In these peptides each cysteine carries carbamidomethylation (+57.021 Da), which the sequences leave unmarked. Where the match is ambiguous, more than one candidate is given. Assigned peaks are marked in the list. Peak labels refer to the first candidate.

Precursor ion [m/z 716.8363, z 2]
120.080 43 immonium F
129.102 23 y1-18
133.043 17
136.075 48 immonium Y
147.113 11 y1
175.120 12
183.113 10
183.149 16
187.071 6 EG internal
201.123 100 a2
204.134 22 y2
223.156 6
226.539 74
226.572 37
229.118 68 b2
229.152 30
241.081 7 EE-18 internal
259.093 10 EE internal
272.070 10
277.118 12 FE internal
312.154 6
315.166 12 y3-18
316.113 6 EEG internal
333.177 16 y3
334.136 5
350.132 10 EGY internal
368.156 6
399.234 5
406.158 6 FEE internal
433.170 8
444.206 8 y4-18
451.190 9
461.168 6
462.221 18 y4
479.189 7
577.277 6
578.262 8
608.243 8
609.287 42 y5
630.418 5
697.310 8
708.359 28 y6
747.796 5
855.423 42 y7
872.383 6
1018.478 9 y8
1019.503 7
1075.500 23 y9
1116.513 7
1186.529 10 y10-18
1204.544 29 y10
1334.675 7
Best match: VEEGYFVFEEGK, very high
Mods: none
Formula: C67H93N13O22
Monoisotopic mass: 1431.6558 Da
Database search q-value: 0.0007
Observed mass: 1431.658 Da
Residues the ladder does not order: V1-E2

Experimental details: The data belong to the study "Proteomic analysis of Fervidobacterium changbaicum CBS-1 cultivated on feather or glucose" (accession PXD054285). The sample was obtained from Fervidobacterium changbaicum. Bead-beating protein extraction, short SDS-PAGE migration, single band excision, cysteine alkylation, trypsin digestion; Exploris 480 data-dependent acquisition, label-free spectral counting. Recorded for this sample: strain: CBS-1; genome: CP026721. Digestion was done with trypsin. Data acquired on Orbitrap Exploris 480.